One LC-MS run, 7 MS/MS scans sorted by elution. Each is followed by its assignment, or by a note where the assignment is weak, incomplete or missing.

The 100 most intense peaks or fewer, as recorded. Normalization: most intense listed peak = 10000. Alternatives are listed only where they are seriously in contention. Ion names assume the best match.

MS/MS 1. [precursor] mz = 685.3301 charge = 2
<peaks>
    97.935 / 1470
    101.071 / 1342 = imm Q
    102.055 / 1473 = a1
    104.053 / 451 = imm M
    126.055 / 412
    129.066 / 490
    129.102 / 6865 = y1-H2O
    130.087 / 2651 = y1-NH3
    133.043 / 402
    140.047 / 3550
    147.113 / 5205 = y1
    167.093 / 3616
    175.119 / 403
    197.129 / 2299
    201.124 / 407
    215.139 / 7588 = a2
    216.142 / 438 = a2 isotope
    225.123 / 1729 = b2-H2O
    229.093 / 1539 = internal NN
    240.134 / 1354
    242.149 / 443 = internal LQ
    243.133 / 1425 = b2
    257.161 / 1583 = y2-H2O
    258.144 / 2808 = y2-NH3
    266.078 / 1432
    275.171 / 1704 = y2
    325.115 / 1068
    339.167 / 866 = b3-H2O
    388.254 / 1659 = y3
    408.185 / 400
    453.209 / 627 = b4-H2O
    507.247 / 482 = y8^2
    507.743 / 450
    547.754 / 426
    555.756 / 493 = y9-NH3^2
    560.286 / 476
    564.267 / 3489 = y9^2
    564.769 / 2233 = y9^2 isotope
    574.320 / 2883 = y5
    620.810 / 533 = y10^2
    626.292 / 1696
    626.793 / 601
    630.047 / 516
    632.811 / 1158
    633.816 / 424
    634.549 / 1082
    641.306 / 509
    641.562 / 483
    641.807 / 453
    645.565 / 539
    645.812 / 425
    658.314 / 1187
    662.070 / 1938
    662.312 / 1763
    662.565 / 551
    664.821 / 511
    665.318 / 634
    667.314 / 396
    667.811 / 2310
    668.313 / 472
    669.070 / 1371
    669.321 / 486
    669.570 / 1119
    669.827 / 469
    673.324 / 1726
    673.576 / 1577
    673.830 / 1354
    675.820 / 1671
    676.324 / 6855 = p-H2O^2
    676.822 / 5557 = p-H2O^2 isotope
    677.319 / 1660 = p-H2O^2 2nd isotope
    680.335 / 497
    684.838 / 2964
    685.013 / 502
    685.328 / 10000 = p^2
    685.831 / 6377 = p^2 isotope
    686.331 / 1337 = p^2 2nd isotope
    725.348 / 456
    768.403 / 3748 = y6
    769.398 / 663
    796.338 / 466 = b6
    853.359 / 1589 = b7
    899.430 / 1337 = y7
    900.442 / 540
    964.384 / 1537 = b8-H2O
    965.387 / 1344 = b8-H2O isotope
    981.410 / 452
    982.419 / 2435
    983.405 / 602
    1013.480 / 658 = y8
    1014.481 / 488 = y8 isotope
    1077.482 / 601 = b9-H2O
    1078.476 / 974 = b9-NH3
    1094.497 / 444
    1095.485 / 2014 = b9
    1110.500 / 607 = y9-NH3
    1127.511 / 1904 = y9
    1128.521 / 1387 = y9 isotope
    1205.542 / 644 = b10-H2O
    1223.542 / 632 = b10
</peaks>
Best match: EINNMH(cam)GELQK
Certainty: 0.75
Not ruled out: none of these 0.25

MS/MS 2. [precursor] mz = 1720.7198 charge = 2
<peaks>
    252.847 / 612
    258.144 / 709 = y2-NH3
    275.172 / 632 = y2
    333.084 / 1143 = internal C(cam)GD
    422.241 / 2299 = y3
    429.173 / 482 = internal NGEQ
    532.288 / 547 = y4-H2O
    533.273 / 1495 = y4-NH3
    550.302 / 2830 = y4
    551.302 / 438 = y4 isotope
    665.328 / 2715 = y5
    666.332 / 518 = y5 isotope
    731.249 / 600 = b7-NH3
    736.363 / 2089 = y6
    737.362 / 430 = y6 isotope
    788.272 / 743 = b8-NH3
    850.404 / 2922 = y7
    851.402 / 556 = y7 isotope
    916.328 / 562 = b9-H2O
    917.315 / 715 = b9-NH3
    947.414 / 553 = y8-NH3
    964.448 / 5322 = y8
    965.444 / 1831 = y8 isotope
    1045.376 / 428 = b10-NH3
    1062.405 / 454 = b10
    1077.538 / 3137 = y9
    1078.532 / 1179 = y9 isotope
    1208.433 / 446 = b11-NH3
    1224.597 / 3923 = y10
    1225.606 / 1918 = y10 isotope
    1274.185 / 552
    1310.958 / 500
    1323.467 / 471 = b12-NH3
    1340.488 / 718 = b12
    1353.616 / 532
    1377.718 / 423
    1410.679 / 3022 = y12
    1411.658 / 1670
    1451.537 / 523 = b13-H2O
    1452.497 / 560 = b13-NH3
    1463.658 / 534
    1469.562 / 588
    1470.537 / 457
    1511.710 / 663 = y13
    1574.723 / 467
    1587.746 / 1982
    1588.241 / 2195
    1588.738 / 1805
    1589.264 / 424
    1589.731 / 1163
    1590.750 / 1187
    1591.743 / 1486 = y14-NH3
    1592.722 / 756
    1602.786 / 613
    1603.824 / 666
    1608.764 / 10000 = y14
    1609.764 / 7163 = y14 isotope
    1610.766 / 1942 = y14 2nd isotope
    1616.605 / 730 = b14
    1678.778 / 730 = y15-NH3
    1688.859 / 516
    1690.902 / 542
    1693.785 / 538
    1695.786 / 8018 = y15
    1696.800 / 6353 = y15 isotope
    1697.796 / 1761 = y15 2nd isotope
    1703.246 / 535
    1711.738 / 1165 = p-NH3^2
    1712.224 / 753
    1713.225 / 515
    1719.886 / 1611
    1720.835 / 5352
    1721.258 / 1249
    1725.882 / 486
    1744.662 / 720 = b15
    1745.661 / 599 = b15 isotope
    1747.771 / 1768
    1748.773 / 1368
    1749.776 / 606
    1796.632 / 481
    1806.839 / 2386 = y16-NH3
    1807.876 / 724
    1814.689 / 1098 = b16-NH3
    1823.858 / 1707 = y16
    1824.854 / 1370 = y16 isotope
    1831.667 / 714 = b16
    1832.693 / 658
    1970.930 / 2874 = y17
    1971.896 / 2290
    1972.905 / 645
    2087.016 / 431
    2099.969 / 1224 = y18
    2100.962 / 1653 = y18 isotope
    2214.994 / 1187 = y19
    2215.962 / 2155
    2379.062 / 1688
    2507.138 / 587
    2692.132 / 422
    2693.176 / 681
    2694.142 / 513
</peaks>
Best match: GLC(cam)GDMNGEQYDEFQSPTGEFLNNADQFQK selected as M+1
Certainty: 0.85
Not ruled out: none of these 0.15
Calculated monoisotopic mass: 3438.4405 Da
Backbone bonds with an ion: 18 of 29
Order not shown by the fragments: G1-Q10, G19-E20, Q29-K30

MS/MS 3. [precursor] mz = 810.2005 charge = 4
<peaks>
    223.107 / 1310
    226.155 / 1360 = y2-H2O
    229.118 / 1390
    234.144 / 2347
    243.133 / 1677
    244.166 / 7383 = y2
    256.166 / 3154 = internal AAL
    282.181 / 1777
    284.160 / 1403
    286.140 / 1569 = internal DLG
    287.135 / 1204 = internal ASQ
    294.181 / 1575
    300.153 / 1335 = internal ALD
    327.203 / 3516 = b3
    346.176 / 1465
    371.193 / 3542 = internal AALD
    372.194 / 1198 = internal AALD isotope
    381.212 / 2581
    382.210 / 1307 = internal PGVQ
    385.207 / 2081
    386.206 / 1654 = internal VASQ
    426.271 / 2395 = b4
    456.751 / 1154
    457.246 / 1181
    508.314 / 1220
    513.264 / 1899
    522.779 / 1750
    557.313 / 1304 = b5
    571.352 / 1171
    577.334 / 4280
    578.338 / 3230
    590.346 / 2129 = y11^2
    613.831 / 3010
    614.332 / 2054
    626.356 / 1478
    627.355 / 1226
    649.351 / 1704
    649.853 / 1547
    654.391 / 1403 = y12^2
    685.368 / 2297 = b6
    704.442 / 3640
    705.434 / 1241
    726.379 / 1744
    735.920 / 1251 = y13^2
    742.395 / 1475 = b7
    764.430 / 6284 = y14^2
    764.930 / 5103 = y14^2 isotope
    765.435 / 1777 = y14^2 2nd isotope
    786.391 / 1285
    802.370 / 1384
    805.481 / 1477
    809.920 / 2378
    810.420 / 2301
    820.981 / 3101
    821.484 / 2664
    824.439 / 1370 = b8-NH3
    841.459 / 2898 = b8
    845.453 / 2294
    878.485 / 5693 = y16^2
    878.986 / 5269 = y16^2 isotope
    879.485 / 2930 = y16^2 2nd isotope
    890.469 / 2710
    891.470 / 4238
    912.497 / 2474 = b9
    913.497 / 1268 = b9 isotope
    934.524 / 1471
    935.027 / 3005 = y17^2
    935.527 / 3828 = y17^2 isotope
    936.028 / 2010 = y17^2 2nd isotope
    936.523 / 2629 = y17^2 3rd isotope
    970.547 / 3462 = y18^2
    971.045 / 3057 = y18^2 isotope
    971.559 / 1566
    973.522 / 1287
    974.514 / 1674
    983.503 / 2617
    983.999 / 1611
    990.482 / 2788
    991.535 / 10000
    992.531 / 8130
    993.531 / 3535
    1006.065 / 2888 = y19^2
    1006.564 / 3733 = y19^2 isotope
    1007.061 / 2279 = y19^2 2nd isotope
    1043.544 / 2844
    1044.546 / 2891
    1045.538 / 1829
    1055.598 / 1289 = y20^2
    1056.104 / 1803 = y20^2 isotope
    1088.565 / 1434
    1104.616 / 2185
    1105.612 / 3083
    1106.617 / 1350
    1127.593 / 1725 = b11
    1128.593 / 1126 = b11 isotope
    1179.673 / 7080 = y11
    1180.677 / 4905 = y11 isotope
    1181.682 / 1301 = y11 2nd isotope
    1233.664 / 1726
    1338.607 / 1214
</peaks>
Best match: VLNVMQGVASQVAALDLGYKPGVQNIVEVPK selected as M+1
Certainty: 0.99
Calculated monoisotopic mass: 3235.7639 Da
Backbone bonds with an ion: 17 of 30
Order not shown by the fragments: V1-N3, S10-Q11, D16-L17, P21-V29, P30-K31

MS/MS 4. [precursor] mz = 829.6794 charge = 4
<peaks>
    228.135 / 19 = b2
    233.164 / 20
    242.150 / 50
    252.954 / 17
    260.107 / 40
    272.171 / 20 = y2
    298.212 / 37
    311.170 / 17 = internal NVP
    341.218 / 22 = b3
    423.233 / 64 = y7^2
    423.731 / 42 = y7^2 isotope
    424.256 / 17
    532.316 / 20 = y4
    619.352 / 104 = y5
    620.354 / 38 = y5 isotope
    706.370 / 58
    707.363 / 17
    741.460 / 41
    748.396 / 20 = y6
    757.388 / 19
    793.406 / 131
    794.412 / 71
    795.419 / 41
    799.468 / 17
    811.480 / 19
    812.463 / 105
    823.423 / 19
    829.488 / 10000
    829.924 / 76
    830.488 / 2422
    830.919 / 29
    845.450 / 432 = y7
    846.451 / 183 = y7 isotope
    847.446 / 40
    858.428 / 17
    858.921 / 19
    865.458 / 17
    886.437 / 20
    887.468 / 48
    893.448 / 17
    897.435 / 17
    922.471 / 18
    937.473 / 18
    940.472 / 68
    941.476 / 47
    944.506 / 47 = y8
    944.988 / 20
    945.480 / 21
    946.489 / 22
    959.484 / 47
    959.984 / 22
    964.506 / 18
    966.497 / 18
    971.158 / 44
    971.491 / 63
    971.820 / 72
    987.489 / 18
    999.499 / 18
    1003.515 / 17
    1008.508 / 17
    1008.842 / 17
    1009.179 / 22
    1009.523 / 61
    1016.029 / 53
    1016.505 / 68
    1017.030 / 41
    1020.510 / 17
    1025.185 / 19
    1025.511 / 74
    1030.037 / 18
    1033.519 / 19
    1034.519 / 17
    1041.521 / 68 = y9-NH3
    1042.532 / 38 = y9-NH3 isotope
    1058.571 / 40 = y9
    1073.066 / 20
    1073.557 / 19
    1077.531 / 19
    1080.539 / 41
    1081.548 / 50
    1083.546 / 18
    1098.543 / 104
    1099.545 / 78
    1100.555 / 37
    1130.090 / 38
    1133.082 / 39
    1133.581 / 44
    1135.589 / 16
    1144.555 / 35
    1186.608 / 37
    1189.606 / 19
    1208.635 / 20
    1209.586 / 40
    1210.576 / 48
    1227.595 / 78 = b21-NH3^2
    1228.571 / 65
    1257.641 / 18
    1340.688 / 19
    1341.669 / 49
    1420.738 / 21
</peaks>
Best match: (carb)-LAIFSDKFQTGLDLEFNKM(ox)NVPESFLPR
Certainty: 0.25
Not ruled out: none of these 0.75

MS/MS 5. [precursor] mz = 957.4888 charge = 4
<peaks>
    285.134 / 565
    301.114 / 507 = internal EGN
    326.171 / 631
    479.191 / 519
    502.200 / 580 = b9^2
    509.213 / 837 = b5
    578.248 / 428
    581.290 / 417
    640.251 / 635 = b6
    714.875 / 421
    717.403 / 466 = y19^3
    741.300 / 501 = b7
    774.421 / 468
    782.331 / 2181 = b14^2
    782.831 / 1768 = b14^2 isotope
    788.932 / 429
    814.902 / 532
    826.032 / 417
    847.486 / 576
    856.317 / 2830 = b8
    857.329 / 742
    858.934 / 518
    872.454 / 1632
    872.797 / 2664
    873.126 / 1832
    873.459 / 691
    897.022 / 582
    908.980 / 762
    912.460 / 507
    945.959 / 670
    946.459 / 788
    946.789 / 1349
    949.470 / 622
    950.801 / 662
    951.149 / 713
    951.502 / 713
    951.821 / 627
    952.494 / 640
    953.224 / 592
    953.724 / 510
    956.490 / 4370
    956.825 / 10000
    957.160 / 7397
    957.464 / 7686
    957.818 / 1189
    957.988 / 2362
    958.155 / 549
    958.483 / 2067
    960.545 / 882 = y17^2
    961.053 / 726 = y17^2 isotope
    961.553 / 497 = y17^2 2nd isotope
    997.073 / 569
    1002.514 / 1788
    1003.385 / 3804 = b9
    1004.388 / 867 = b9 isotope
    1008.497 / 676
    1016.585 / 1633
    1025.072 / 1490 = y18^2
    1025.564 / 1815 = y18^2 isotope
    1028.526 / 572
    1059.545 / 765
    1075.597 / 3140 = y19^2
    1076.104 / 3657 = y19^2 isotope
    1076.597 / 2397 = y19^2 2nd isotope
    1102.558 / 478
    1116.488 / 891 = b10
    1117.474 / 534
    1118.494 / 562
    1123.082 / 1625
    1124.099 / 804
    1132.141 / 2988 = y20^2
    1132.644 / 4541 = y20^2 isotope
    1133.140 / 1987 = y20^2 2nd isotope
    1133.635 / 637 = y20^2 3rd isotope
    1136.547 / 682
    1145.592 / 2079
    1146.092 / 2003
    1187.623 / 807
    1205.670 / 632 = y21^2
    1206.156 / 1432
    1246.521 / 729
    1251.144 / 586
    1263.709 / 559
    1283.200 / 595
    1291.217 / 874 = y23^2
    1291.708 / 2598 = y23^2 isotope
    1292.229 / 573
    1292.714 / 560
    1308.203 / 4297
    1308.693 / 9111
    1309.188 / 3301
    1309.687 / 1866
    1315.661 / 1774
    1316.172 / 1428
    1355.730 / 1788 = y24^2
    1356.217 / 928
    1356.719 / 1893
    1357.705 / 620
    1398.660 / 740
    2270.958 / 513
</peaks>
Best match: HGDAQMTDFIEGNFLTEQVEAIKELAGHLTNLKR selected as M+1
Certainty: 0.90
Calculated monoisotopic mass: 3824.9156 Da
Backbone bonds with an ion: 12 of 33
Order not shown by the fragments: H1-Q5, G12-N13, Q18-R34

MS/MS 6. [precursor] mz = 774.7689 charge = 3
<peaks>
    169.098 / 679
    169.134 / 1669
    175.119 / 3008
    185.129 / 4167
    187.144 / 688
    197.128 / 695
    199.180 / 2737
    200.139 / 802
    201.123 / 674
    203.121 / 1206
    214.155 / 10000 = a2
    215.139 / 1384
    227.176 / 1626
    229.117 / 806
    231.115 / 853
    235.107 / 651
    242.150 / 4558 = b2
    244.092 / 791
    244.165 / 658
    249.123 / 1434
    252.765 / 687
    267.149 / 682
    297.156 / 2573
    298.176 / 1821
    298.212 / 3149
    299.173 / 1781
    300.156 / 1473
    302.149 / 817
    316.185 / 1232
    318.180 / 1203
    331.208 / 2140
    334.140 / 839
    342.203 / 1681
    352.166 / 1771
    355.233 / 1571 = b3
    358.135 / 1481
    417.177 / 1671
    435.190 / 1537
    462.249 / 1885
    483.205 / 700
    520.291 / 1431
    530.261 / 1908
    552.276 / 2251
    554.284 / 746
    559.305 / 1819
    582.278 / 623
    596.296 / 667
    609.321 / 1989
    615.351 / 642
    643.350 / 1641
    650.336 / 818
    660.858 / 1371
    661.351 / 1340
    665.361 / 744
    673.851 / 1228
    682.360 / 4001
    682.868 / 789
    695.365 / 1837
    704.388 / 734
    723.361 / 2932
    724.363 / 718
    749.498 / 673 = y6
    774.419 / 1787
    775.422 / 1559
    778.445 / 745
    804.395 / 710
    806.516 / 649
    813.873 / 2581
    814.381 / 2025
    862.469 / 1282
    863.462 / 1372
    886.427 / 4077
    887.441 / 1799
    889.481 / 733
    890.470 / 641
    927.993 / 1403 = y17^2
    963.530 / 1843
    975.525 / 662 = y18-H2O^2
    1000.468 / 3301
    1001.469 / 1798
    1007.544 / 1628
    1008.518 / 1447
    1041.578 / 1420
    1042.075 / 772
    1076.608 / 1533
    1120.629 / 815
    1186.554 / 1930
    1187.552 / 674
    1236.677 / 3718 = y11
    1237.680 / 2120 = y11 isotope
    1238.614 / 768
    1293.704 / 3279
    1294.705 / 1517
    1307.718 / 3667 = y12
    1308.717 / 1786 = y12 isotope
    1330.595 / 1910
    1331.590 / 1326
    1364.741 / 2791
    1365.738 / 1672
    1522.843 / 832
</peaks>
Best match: (cam)-AILLDAFTIAGSDEVTFILKK
Certainty: 0.25
Not ruled out: AILLDAFTIAGSDEVTFILK(cam)K 0.10; none of these 0.65

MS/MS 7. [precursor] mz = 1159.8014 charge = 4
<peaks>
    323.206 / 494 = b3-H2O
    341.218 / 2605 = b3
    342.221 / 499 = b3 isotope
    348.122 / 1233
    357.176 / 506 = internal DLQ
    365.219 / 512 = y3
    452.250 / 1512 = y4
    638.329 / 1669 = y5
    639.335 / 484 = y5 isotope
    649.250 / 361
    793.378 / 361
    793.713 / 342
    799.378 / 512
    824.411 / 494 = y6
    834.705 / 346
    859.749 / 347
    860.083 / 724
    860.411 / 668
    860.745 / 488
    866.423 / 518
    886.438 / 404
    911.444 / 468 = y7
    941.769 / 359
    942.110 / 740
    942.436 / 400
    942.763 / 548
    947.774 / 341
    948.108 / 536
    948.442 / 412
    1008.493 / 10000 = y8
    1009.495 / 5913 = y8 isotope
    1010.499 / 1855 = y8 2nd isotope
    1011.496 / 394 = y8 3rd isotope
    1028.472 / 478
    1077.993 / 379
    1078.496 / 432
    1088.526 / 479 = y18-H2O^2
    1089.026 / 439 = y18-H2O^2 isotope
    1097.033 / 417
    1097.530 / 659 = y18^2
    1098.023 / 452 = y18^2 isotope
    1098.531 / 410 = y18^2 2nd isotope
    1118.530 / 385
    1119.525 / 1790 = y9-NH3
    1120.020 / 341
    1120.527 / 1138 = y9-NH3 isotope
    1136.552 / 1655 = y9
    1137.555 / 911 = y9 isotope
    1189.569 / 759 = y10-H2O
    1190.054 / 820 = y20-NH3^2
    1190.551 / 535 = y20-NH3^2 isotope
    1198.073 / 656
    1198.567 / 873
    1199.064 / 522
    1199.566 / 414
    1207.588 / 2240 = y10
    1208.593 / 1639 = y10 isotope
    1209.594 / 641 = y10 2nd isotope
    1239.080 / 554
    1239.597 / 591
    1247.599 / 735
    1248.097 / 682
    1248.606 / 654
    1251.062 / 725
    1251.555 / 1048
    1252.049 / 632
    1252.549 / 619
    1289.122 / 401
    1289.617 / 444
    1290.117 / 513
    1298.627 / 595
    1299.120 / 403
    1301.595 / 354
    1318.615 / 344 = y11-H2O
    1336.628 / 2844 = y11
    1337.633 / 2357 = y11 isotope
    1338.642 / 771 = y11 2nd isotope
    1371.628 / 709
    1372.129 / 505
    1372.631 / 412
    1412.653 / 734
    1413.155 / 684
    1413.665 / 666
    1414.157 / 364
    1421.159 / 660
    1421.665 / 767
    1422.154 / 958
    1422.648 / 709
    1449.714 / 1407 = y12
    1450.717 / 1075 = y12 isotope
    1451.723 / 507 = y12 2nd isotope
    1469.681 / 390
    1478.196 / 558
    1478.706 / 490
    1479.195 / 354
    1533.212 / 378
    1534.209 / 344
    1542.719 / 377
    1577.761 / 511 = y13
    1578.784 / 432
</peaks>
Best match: QLVPTMC(cam)GMPLNMHLISSMVSDVTM(cam)DLQIEAQPSWWSFAK
Certainty: 0.15
Not ruled out: QLVPTMC(cam)GMPLNMH(cam)LISSMVSDVTMDLQIEAQPSWWSFAK 0.10; QLVPTMC(cam)GMPLNMHLISSMVSDVTMD(cam)LQIEAQPSWWSFAK 0.05; none of these 0.70

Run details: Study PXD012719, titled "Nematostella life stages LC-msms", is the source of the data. The sample comes from Nematostella vectensis. Protein cleavage by trypsin. Precursors were fragmented using HCD; instrument: Q Exactive.